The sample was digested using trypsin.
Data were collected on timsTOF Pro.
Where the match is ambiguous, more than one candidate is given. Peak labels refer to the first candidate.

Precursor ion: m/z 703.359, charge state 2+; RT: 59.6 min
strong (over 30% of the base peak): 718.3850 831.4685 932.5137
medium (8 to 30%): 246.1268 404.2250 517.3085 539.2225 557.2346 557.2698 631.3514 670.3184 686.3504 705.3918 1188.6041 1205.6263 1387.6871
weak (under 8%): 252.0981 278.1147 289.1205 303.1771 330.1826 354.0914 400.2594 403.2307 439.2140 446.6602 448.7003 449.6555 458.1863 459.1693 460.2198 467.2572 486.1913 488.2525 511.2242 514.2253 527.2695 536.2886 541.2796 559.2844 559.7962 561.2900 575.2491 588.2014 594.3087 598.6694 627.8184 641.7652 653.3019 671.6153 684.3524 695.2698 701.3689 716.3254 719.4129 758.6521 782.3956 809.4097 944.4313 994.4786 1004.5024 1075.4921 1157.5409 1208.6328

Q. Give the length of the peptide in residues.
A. Length: 13 residues.

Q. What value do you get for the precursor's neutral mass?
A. It is 1404.703 Da, since (m/z − 1.00728) × 2 gives that value.

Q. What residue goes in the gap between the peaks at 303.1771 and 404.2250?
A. Taking the difference yields 101.0479, in agreement with threonine (T), residue mass 101.0477.

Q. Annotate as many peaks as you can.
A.
y3+	303.1771
y4+	404.2250
y5+	517.3085
y6+	631.3514
y7+	718.3850
y8+	831.4685
y9+	932.5137
y10++	559.7962
y11+	1205.6263
b5+	575.2491
y11-NH3+	1188.6041
y11-H2O++	594.3087
b5-H2O+	557.2346
b6-H2O+	670.3184
b11-NH3+	1157.5409
internal SWTL	488.2525

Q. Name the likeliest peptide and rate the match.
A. EASWTLSNITAGR (99%)

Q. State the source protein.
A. Importin subunit alpha (kpna2, A0A6P6JYI4, Carassius auratus), residues 351 to 363 (not unique: other genes encoding it, 11).